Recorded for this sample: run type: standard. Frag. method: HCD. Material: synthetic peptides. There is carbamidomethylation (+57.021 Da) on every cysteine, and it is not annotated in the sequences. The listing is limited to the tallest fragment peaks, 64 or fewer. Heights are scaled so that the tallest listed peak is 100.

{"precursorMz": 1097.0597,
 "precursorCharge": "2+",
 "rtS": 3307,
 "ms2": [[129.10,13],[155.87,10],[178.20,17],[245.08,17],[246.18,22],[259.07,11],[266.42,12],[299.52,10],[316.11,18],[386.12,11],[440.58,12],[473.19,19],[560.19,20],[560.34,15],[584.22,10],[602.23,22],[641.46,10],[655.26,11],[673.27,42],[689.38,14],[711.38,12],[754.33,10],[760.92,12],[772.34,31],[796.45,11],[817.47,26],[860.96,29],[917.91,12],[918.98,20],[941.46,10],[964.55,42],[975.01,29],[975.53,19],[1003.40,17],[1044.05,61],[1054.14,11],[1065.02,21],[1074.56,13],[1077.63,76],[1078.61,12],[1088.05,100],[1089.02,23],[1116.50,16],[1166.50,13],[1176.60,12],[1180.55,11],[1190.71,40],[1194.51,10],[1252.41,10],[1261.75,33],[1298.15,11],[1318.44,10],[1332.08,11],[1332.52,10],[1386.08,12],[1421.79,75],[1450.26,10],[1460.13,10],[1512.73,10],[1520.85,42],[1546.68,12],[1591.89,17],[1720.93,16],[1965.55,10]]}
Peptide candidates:
  EDIDEAVCAILFKENSIVK (prob. 0.99)
Modifications: only the fixed ones
Elemental formula: C96H157N23O33S
Order taken from the database: E1-D2, I3-D4, N15-I17, V18-K19
Peak labels: {"129.10": "y1-H2O+", "245.08": "b2+", "246.18": "y2+", "473.19": "b4+", "560.34": "y5+", "584.22": "b5-H2O+", "602.23": "b5+", "655.26": "b6-H2O+", "673.27": "b6+", "689.38": "y6+", "711.38": "y12++", "754.33": "b7-H2O+", "760.92": "y13++", "772.34": "b7+", "796.45": "y14++", "817.47": "y7+", "860.96": "y15++", "964.55": "y8+", "975.01": "y17++", "1003.40": "b9+", "1077.63": "y9+", "1088.05": "precursor-H2O++", "1116.50": "b10+", "1190.71": "y10+", "1261.75": "y11+", "1421.79": "y12+", "1520.85": "y13+", "1591.89": "y14+", "1720.93": "y15+"}